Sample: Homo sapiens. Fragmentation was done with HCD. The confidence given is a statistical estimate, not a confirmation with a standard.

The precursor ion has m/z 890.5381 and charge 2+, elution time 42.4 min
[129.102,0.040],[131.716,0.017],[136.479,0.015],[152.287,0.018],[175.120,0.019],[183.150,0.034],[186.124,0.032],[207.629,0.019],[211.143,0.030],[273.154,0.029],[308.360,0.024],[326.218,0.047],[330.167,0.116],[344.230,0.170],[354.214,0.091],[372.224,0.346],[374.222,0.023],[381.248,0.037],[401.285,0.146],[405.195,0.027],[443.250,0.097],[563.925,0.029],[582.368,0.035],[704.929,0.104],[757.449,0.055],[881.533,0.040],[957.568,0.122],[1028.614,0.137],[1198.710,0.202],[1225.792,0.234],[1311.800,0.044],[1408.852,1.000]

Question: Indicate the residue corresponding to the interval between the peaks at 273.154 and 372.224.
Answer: The separation is 99.070, consistent with valine (V) at residue mass 99.068.

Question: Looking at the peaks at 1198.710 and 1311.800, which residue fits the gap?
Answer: The gap equals 113.090 and corresponds to leucine or isoleucine (L/I), which has a residue mass of 113.084.

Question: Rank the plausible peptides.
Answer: KGSVPLGLATVLQDLLR (very high)

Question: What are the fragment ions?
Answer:
y_1 175.120
y_3 401.285
y_6 757.449
y_8 957.568
y_9 1028.614
y_11 1198.710
y_12 1311.800
y_13 1408.852
y_13 2+ 704.929
b_2 186.124
b_3 273.154
b_4 372.224
b_6 582.368
b_4-H2O 354.214
a_4 344.230
precursor-H2O 2+ 881.533
int. PL-CO 183.150
int. PL 211.143
int. PLGL 381.248

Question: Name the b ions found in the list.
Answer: b2, b3, b4 and b6.